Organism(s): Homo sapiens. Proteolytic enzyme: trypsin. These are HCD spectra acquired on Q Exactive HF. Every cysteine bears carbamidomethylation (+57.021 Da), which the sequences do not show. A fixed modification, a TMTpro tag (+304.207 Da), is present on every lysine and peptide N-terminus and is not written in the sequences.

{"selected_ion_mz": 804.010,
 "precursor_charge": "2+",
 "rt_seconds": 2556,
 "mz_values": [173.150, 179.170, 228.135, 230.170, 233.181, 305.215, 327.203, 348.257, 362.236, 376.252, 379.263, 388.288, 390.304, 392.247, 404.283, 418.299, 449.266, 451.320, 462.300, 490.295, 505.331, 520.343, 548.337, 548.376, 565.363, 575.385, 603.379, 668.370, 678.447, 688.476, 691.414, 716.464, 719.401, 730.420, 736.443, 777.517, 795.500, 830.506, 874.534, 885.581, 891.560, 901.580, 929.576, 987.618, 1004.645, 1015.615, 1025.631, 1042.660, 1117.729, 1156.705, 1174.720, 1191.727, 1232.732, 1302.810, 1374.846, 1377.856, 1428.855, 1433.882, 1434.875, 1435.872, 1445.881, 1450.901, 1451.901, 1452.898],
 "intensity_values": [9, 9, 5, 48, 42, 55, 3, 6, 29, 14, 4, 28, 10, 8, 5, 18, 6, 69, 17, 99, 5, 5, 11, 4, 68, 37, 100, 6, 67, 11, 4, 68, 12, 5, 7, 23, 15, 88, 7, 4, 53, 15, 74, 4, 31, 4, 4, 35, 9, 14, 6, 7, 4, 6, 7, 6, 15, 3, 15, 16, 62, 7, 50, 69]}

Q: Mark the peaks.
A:
m/z 451.320: y1 +K
m/z 565.363: y2 +N
m/z 678.447: y3 +L
m/z 777.517: y4 +V
m/z 891.560: y5 +N
m/z 1004.645: y6 +I
m/z 1117.729: y7 +I
m/z 362.236: b1 +G
m/z 490.295: b2 +Q
m/z 603.379: b3 +I
m/z 716.464: b4 +I
m/z 830.506: b5 +N
m/z 929.576: b6 +V
m/z 1042.660: b7 +L
m/z 1156.705: b8 +N
m/z 548.337: y2-NH3
m/z 874.534: y5-NH3
m/z 987.618: y6-NH3
m/z 1025.631: b7-NH3
m/z 462.300: a2
m/z 575.385: a3
m/z 901.580: a6
m/z 795.500: precursor-NH3++
m/z 228.135: internal-IN
m/z 327.203: internal-INV
m/z 305.215: whole tag

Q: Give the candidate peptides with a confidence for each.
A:
- GQIINVLNK (confidence 0.99)

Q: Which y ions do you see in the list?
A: y1, y2, y3, y4, y5, y6 and y7.

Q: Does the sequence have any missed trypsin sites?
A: None.

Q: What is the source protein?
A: Intersectin-1 (ITSN1, Q15811), residues 1179 to 1187.